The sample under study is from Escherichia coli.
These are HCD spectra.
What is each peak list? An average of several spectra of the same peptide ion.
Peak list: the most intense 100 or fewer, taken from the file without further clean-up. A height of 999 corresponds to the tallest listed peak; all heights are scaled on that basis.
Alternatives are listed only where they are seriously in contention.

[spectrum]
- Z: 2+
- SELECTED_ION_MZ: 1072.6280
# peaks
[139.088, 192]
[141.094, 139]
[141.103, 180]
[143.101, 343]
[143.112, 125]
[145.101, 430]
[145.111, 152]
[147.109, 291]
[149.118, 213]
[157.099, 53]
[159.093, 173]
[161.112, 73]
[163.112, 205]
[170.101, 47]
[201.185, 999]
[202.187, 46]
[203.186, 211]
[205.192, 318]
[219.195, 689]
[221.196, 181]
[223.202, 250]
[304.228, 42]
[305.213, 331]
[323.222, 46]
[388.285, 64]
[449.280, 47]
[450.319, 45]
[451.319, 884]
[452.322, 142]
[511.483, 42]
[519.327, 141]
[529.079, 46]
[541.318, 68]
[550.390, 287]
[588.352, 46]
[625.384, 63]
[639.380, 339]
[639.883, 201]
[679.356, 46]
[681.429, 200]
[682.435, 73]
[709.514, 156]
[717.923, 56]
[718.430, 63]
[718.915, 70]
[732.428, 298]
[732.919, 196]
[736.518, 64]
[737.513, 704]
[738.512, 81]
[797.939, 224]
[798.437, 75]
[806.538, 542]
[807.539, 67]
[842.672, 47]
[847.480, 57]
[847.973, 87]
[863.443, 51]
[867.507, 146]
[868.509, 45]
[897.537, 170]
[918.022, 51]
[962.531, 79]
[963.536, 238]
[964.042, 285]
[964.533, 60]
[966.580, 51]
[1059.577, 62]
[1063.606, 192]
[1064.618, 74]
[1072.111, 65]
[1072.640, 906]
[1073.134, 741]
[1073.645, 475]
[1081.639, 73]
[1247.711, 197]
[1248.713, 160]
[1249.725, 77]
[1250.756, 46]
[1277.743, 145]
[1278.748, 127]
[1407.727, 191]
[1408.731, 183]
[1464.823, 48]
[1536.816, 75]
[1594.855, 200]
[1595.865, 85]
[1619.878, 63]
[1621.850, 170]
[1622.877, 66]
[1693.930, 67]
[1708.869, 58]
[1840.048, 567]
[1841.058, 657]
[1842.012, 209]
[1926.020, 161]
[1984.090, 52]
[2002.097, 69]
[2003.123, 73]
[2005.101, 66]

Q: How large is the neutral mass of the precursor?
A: First m/z − 1.00728, then × 2: 2143.241 Da.

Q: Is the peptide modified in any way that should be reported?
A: Yes. To be listed: an iTRAQ 8-plex tag on the N-terminus, an iTRAQ 8-plex tag on K1, carbamidomethylation on C2 and an iTRAQ 8-plex tag on K10.

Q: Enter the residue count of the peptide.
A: 10 amino acid residues.

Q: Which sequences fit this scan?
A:
1. [iTRAQ8plex]-K[iTRAQ8plex]C[Carbamidomethyl]PSPVWMVK[iTRAQ8plex], 99%

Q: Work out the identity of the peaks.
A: 1072.640 -> parent++, 451.319 -> y1, 1073.134 -> parent++ isotope, 737.513 -> b1, 1073.645 -> parent++ 2nd isotope, 639.380 -> b6++, 305.213 -> whole tag, 732.428 -> b7++, 550.390 -> y2, 797.939 -> b8++, 639.883 -> b6++ isotope, 681.429 -> y3, 1594.855 -> b8, 1247.711 -> y8, 732.919 -> b7++ isotope, 1063.606 -> y6, 1407.727 -> y9, 1408.731 -> y9 isotope, 159.093 -> imm(W), 897.537 -> b2, 1248.713 -> y8 isotope, 709.514 -> a1, 867.507 -> y4, 1277.743 -> b6, 452.322 -> y1 isotope, 1278.748 -> b6 isotope, 847.973 -> b9++ isotope, 1595.865 -> b8 isotope, 738.512 -> b1 isotope, 1249.725 -> y8 2nd isotope, 798.437 -> b8++ isotope, 1064.618 -> y6 isotope, 1081.639 -> b4, 682.435 -> y3 isotope, 1693.930 -> b9, 847.480 -> b9++, 966.580 -> y5, 868.509 -> y4 isotope

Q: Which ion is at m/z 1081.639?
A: Ion b4 is the peak at m/z 1081.639: the first 4 residues (KCPS), charge 1+.

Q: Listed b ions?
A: b1, b2, b4, b6, b7, b8 and b9.